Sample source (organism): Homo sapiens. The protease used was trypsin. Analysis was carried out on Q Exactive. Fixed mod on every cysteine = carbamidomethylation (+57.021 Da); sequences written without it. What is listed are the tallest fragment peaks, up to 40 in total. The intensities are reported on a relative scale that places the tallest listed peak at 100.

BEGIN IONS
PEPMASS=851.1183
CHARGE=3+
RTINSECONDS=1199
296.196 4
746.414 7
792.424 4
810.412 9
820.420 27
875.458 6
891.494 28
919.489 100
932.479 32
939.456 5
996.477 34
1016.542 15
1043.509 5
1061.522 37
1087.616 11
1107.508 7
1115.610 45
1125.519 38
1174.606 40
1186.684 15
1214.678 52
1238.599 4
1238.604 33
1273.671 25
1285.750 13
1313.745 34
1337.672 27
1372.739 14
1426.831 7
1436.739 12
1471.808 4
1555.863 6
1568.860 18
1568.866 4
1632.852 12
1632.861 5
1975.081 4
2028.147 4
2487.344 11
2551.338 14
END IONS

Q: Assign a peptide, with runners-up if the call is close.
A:
1) HRWPATAVPVVVIEGESKVM(ox)SSR (confidence 99%)

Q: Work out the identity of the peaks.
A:
* 296.196 = int VPV
* 746.414 = y7-CH4SO
* 792.424 = a7
* 810.412 = y7
* 820.420 = b7
* 875.458 = y8-CH4SO
* 891.494 = a8
* 919.489 = b8
* 932.479 = y9-CH4SO
* 939.456 = y8
* 996.477 = y9
* 1016.542 = b9
* 1061.522 = y10-CH4SO
* 1087.616 = a10
* 1107.508 = y10-H2O
* 1115.610 = b10
* 1125.519 = y10
* 1174.606 = y11-CH4SO
* 1186.684 = a11
* 1214.678 = b11
* 1238.604 = y11
* 1273.671 = y12-CH4SO
* 1285.750 = a12
* 1313.745 = b12
* 1337.672 = y12
* 1372.739 = y13-CH4SO
* 1426.831 = b13
* 1436.739 = y13
* 1471.808 = y14-CH4SO
* 1555.863 = b14
* 1568.860 = y15-CH4SO
* 1632.861 = y15
* 2551.338 = prec

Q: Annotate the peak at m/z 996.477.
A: The peak at m/z 996.477 is assigned to y9, which represents the last 9 residues (GESKVMSSR), charge 1+.

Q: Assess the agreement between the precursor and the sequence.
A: By calculation the m/z is 851.1198, which means an error of -1.8 ppm.